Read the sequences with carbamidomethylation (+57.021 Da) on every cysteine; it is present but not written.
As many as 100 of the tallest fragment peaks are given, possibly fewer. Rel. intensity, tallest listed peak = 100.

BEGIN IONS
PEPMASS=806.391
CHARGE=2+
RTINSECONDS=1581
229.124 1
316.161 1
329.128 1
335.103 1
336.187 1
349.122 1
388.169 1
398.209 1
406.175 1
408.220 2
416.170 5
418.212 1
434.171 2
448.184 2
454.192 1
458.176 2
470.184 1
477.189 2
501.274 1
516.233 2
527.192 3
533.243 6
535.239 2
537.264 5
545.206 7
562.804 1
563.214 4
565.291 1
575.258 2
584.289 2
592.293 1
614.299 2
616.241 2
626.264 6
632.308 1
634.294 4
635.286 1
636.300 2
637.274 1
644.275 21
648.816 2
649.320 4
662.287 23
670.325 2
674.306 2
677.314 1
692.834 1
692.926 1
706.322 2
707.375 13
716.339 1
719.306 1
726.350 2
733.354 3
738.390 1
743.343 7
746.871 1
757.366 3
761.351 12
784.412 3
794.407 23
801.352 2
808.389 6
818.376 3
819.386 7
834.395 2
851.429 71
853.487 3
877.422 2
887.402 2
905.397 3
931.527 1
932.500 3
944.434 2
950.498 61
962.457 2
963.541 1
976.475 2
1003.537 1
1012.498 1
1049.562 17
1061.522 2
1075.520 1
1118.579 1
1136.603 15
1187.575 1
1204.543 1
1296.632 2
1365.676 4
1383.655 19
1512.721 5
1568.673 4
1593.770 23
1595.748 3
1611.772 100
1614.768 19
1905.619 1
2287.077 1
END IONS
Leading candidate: VESCSVVGSGLENFK - confident
Mods: only the fixed ones
Elemental formula: C68H110N18O25S
Theoretical neutral mass: 1610.7610 Da
Matched intensity: 71%
Bonds covered: 11 of 14
Observed mass: 1610.767 Da
Labelled peaks: 408.220 -> y3, 537.264 -> y4, 707.375 -> y6, 794.407 -> y7, 851.429 -> y8, 950.498 -> y9, 1049.562 -> y10, 1136.603 -> y11, 1296.632 -> y12, 648.816 -> y12++, 1383.655 -> y13, 1512.721 -> y14, 563.214 -> b5, 662.287 -> b6, 761.351 -> b7, 818.376 -> b8, 905.397 -> b9, 1075.520 -> b11, 1204.543 -> b12, 834.395 -> y8-NH3, 932.500 -> y9-H2O, 1118.579 -> y11-H2O, 458.176 -> b4-H2O, 545.206 -> b5-H2O, 644.275 -> b6-H2O, 743.343 -> b7-H2O, 887.402 -> b9-H2O, 733.354 -> a7, 1611.772 -> prec, 335.103 -> int(SCS), 434.171 -> int(SCSV)

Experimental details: The biological source of the sample is Phytophthora nicotianae. The sample: material: zoospore flagella membrane fraction; time: zoospore stage; medium: V8 liquid medium, then 2% water agar for 7 days, zoospores released in water; extract: membrane-enriched (Mem-PER), SDS-PAGE gel band in-gel tryptic digest. Cleavage enzyme: trypsin. Acquisition was done on timsTOF Pro.